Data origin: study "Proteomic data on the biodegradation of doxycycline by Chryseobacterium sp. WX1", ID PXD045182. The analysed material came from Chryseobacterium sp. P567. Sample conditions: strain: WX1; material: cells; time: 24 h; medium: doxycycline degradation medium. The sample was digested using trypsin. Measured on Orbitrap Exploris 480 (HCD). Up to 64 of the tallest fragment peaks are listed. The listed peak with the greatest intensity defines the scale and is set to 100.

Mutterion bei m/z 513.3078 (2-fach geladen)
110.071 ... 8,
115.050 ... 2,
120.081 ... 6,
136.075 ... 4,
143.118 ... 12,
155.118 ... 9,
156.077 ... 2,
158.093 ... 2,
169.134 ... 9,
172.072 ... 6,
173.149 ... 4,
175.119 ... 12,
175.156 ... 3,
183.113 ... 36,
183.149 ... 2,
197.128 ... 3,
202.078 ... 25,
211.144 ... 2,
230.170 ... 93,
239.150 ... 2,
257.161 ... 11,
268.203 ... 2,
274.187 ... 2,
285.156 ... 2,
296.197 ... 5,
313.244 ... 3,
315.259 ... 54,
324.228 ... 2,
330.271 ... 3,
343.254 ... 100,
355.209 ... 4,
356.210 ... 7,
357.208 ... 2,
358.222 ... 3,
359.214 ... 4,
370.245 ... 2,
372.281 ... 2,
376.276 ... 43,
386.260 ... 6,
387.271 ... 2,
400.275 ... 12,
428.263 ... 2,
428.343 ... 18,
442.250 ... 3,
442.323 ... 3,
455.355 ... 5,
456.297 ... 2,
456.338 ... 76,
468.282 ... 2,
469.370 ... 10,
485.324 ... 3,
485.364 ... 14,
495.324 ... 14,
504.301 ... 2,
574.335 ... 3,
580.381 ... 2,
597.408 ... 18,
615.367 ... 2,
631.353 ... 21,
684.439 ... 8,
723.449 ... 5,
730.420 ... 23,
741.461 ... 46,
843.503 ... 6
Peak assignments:
  175.119 y(1) +R
  274.187 y(2) +V
  387.271 y(3) +I
  597.408 y(5) +PL
  684.439 y(6) +S
  741.461 y(7) +G
  115.050 b(2) +GG
  172.072 b(3) +G
  285.156 b(4) +I
  158.093 y(1)-NH3
  257.161 y(2)-NH3
  370.245 y(3)-NH3
  580.381 y(5)-NH3
  723.449 y(7)-H2O
  504.301 precursor-H2O++
Sequence: GGGIGSPLIVR (99%)
Mods: none; Intensity explained: 15%; Bonds covered: 8 of 10; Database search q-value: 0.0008; Observed mass: 1024.601 Da